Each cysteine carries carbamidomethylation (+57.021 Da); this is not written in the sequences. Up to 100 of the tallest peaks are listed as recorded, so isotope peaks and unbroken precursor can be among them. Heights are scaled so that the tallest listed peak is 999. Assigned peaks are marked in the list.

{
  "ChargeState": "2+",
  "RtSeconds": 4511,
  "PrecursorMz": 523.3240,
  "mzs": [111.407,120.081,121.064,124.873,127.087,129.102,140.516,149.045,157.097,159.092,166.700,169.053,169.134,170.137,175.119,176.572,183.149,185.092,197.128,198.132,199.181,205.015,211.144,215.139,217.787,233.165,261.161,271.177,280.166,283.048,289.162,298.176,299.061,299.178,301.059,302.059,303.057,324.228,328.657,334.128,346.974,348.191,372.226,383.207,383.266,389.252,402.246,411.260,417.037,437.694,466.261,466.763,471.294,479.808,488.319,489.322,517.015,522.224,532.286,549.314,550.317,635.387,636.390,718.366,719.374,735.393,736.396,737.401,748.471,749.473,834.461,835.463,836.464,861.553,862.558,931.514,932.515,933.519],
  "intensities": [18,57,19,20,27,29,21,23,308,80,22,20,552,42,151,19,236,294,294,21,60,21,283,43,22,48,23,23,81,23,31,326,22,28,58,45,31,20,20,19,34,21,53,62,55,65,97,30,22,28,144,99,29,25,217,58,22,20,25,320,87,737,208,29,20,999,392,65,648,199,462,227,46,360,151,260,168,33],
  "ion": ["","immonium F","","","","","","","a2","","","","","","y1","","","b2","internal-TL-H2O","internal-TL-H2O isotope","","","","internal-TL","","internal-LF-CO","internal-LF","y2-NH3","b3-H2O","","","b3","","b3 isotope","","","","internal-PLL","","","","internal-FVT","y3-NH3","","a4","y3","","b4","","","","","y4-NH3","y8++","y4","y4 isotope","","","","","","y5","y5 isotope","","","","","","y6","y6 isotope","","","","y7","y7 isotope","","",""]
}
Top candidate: SPLLFVTLR 0.99
Mods: none; Error: +0.3 ppm; Explained intensity: 46%; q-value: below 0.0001; Species: Entamoeba histolytica; Observed mass: 1044.633 Da; Order taken from the database: T7-L8
Probable second peptide in the scan: IPVWFLNR, charge 2, m/z 522.80; its peaks: b2 211.14, y2 289.16, y3 402.25, y4 549.31, y5 735.39, y6 834.46, y7 931.51

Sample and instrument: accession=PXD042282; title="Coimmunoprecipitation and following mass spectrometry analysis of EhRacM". The analysed material came from Entamoeba histolytica HM-1:IMSS. The sample: strain: HM-1:IMSS; material: trophozoites; genotype: HA-EhRacM overexpression; treatment: DSP crosslinking; medium: BIS medium; extract: anti-HA co-immunoprecipitation eluate. Digestion was done with trypsin. Which instrument? Orbitrap Fusion Lumos.